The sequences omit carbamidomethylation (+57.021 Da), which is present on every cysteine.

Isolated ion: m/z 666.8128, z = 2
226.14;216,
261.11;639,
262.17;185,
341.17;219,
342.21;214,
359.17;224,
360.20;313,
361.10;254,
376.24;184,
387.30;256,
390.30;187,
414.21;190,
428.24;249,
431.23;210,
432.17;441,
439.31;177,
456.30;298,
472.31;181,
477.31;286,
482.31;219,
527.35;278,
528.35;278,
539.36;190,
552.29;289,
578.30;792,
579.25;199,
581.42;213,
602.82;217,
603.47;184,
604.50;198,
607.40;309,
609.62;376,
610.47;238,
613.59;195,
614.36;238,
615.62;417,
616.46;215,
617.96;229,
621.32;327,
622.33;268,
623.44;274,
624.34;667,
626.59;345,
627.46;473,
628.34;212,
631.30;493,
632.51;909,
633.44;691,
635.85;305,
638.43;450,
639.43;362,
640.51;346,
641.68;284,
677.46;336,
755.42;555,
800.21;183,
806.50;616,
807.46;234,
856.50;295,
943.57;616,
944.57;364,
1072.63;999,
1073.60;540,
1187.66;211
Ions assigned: 226.14: b3-17, 261.11: y2, 359.17: y3-17, 376.24: y3, 390.30: b4, 472.31: y8(2+), 477.31: y4, 527.35: b5, 578.30: y5, 579.25: y5+i, 602.82: y10(2+), 677.46: y6, 755.42: b7, 806.50: y7, 807.46: y7+i, 856.50: b8, 943.57: y8, 944.57: y8+i, 1072.63: b10, 1073.60: b10+i, 1187.66: y10-17
Sequence: GANFHEVTTDNK
Posterior probability: 0.99
Elemental formula: C56H85N17O21 | Precursor error: +0.3 ppm | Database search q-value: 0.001 | Precursor neutral mass: 1331.611 Da | Residues the ladder does not order: G1-A2, N3-F4, N11-K12

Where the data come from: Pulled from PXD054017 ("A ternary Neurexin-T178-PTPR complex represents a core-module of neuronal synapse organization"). Species in the dataset: Mus musculus and Rattus norvegicus. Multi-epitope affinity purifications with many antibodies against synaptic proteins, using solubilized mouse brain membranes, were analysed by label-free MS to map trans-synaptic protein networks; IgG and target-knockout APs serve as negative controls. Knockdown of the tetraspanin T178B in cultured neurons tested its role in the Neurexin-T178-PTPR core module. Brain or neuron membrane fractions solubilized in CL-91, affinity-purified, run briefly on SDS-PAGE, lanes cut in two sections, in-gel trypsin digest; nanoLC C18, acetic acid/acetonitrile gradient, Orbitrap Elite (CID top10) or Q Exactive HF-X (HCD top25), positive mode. Sample conditions: material: brain membrane fraction; treatment: affinity purification with anti-NRX1-3; method: Orbitrap Elite, CID top10. Proteins were cut into peptides with trypsin. Expect fragment mass errors of up to 0.5 m/z.